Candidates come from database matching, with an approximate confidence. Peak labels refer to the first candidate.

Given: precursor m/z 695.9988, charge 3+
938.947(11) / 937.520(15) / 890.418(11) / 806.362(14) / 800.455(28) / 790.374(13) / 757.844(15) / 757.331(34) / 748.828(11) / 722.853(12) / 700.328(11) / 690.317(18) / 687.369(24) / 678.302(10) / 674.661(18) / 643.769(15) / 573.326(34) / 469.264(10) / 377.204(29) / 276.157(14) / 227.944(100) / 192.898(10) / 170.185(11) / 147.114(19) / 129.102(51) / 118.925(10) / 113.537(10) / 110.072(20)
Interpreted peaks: y_1 147.114 | y_2 276.157 | y_3 377.204 | y_5 573.326 | y_6 687.369 | y_7 800.455 | y_8 937.520 | y_8 2+ 469.264 | b_10 2+ 643.769 | b_12 2+ 757.331 | y_1-H2O 129.102 | b_12-NH3 2+ 748.828 | prec-NH3 3+ 690.317 | imm H 110.072
Interpretation: KQEEQM(+15.99)ETEHINPVTEK (confidence 90%)
Mods: oxidation on M6; Intensity explained: 56%; Cleavages seen: 7 of 16; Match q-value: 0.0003; Species: Heterocephalus glaber; Residues whose order the peaks leave open: K1-E9, P13-V14

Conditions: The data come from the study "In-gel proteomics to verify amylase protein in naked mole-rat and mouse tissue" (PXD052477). The study's record names Mus musculus and Heterocephalus glaber. Digest: trypsin. Fragmentation was carried out by HCD, with Orbitrap Exploris 480 as the instrument.